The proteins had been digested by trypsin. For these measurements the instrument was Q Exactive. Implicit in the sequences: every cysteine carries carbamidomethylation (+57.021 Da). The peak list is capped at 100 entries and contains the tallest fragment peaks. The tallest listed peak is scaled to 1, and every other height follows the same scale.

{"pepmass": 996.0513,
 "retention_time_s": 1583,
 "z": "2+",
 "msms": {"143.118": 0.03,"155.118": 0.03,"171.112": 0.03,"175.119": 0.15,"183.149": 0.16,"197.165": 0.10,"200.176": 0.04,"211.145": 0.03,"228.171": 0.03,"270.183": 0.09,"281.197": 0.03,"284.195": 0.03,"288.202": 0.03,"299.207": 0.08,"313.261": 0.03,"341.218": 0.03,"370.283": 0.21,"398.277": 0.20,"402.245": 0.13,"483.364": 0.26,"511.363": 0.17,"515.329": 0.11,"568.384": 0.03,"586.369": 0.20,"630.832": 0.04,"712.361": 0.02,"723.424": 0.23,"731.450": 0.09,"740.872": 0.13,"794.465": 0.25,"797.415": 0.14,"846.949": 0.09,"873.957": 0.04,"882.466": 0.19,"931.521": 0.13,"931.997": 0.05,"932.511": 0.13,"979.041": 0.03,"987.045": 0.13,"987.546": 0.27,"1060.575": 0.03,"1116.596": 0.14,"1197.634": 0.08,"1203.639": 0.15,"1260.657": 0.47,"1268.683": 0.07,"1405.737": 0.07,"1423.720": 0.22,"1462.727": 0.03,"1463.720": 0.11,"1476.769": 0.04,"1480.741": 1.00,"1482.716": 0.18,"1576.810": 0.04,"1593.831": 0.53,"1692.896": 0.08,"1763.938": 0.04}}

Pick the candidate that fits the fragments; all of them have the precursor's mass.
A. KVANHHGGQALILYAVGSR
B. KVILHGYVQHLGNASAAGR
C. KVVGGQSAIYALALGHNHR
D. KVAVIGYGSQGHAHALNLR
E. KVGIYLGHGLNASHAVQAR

Best fit: D

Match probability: 0.99
Explained peaks: {"y14": 1480.741, "y15": 1593.831, "y12": 1260.657, "precursor-NH3²⁺": 987.546, "a5": 483.364, "y7": 794.465, "y6": 723.424, "y13": 1423.720, "a4": 370.283, "b4": 398.277, "y5": 586.369, "y17²⁺": 882.466, "b5": 511.363, "y1": 175.119, "y11": 1203.639, "y10": 1116.596, "y15²⁺": 797.415, "precursor-H2O²⁺": 987.045, "y8": 931.521, "y14²⁺": 740.872, "y3": 402.245, "y4": 515.329, "y14-NH3": 1463.720, "y16²⁺": 846.949, "internal-VAV": 270.183, "b7": 731.450, "y16": 1692.896, "b3": 299.207, "b12": 1197.634, "b14": 1405.737, "b13": 1268.683, "y18²⁺": 931.997, "y12²⁺": 630.832, "a2": 200.176, "y17-NH3²⁺": 873.957, "y17": 1763.938, "y15-NH3": 1576.810, "b15": 1476.769, "b3-H2O": 281.197, "y14-H2O": 1462.727, "b2": 228.171, "internal-VA": 171.112, "internal-LNL": 341.218, "y2": 288.202, "b6": 568.384, "internal-VA-CO": 143.118, "b2-NH3": 211.145, "b11": 1060.575, "internal-AVI": 284.195, "y13²⁺": 712.361}